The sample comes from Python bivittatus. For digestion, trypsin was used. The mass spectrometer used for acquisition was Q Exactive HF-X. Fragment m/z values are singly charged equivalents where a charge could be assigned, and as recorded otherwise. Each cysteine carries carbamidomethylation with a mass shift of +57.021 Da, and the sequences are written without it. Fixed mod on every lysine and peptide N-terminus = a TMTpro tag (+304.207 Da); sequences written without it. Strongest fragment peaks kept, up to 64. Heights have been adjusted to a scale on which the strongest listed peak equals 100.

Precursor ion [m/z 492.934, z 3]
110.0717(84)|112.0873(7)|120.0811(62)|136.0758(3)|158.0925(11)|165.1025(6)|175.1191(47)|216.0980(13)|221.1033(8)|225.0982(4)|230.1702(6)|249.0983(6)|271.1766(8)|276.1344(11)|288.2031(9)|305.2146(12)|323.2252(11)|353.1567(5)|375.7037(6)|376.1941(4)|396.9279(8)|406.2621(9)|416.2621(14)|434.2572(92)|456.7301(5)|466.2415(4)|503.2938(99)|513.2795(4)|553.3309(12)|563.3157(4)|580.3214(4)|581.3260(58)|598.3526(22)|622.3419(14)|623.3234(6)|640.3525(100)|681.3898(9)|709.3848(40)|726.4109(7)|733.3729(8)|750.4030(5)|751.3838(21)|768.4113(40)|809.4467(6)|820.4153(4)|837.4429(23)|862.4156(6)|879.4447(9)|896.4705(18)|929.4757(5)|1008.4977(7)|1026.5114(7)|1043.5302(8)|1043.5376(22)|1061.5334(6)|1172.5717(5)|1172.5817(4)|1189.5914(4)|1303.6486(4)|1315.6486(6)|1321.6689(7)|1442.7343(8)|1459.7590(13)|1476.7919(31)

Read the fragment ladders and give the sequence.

The precursor at m/z 492.934, charge 3+, has a neutral mass of 1475.780 Da.

Reading the y ions from the C-terminus, with water plus a proton (19.018) as the start:
y1 175.1191: +156.1013 = R
y2 288.2031: +113.0840 = L/I
y3 416.2621: +128.0590 = Q
y4 503.2938: +87.0317 = S
y5 640.3525: +137.0587 = H
y6 768.4113: +128.0588 = Q
y7 896.4705: +128.0592 = Q
y8 1043.5376: +147.0671 = F
MH+ exceeds the last y ion by 433.25, corresponding to E with the terminal +304.21

We read the b series from the N-terminus, starting from a proton (1.007):
b1 434.2572: +433.2499 = E with the terminal +304.21
b2 581.3260: +147.0688 = F
b3 709.3848: +128.0588 = Q
b4 837.4429: +128.0581 = Q
b6 1061.5334: +224.0905 = a gap that fits H + S (order open)
b7 1189.5914: +128.0580 = Q
From the last b ion to the whole peptide (MH+ - H2O): 269.19 = a gap that fits L/I + R (order open)

EFQQHSQIR matches; calculated mass 1475.781 Da. Caveat: nothing in these steps tells L from I.

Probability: 0.99
Ions assigned: 175.1191 -> y1 | 288.2031 -> y2 | 416.2621 -> y3 | 503.2938 -> y4 | 640.3525 -> y5 | 768.4113 -> y6 | 896.4705 -> y7 | 1043.5376 -> y8 | 434.2572 -> b1 | 581.3260 -> b2 | 709.3848 -> b3 | 837.4429 -> b4 | 1061.5334 -> b6 | 1189.5914 -> b7 | 158.0925 -> y1-NH3 | 271.1766 -> y2-NH3 | 622.3419 -> y5-H2O | 623.3234 -> y5-NH3 | 750.4030 -> y6-H2O | 751.3838 -> y6-NH3 | 375.7037 -> y6-H2O++ | 376.1941 -> y6-NH3++ | 879.4447 -> y7-NH3 | 1026.5114 -> y8-NH3 | 563.3157 -> b2-H2O | 820.4153 -> b4-NH3 | 1043.5302 -> b6-H2O | 1172.5717 -> b7-NH3 | 406.2621 -> a1 | 553.3309 -> a2 | 681.3898 -> a3 | 809.4467 -> a4 | 1476.7919 -> parent | 216.0980 -> SQ internal | 225.0982 -> HS internal | 276.1344 -> FQ internal | 353.1567 -> QHS internal | 466.2415 -> HSQI internal | 110.0717 -> immonium H | 112.0873 -> immonium R-NH3 | 120.0811 -> immonium F | 305.2146 -> intact tag